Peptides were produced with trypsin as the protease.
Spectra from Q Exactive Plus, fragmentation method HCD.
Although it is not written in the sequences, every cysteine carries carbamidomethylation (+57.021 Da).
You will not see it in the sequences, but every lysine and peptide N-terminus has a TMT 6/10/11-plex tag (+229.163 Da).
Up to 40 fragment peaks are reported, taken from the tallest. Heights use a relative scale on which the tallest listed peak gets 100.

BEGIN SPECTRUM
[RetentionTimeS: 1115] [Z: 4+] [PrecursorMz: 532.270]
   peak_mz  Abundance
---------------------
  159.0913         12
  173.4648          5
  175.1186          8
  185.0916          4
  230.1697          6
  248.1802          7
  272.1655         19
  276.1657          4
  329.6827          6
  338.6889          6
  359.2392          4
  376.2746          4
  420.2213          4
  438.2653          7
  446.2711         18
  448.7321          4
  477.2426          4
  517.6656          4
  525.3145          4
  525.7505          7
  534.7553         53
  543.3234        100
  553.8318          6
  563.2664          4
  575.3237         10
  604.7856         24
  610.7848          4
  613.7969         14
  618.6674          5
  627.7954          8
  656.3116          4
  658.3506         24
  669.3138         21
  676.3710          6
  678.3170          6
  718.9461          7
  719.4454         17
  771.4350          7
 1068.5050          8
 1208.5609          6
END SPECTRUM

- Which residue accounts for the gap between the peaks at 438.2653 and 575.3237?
  A residue mass of 137.0589, that of histidine (H), matches the observed gap of 137.0584.

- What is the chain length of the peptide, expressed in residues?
  Peptide length = 17 residues.

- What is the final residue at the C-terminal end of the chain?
  Arginine, R.

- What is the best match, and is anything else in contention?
  * HAHTYGGDWTLDPSLAR | near certain

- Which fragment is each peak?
  175.12 -> y1; 359.24 -> y3; 446.27 -> y4; 543.32 -> y5; 272.17 -> y5^2+; 658.35 -> y6; 329.68 -> y6^2+; 771.44 -> y7; 438.27 -> b2; 575.32 -> b3; 676.37 -> b4; 338.69 -> b4^2+; 420.22 -> b5^2+; 448.73 -> b6^2+; 477.24 -> b7^2+; 1068.51 -> b8; 534.76 -> b8^2+; 627.80 -> b9^2+; 678.32 -> b10^2+; 525.31 -> y5-18; 525.75 -> b8-18^2+; 669.31 -> b10-18^2+; 185.09 -> int(PS); 159.09 -> imm W; 230.17 -> intact tag

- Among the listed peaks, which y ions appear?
  y1, y3, y4, y5, y6 and y7.

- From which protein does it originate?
  Alpha-1,4 glucan phosphorylase (CTHT_0039120, G0S3W5, Chaetomium thermophilum), residues 776 to 792.

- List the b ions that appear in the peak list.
  b2, b3, b4, b5, b6, b7, b8, b9 and b10.

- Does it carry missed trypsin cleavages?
  No.